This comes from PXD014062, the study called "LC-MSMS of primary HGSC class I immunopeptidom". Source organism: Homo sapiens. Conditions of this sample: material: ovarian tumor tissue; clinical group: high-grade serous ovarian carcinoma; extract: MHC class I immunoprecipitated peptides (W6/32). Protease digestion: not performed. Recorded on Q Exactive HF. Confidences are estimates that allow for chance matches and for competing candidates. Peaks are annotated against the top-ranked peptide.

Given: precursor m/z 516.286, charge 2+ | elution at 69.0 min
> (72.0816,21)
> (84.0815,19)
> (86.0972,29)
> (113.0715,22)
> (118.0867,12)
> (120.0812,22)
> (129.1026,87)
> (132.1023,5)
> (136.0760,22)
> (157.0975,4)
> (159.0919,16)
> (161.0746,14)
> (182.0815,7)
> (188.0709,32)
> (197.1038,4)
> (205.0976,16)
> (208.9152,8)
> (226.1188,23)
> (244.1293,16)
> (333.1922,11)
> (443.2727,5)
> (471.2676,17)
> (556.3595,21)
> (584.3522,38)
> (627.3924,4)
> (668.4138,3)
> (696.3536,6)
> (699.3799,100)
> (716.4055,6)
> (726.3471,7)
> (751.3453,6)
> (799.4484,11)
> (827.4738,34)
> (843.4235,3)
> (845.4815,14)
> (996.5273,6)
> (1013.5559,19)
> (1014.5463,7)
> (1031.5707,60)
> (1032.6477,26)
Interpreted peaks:
m/z 205.10: y1 +W
m/z 333.19: y2 +K
m/z 471.27: b5
m/z 584.35: b6 +L
m/z 699.38: b7 +D
m/z 827.47: b8 +K
m/z 197.10: b2-NH3
m/z 443.27: a5
m/z 556.36: a6
m/z 1031.57: precursor
m/z 84.08: Imm-K-NH3
m/z 86.10: Imm-L/I
m/z 159.09: Imm-W
ID: GRSGLLDKW
Confidence: high
PTMs: none
Formula: C46H74N14O13
Matched intensity: 47%
Bond coverage: 4 of 8
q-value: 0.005
From protein: Signal peptidase complex subunit 2 (SPCS2, Q15005)
Location: 31-39
Neutral mass: 1030.557 Da
Order not shown by the fragments: G1-L5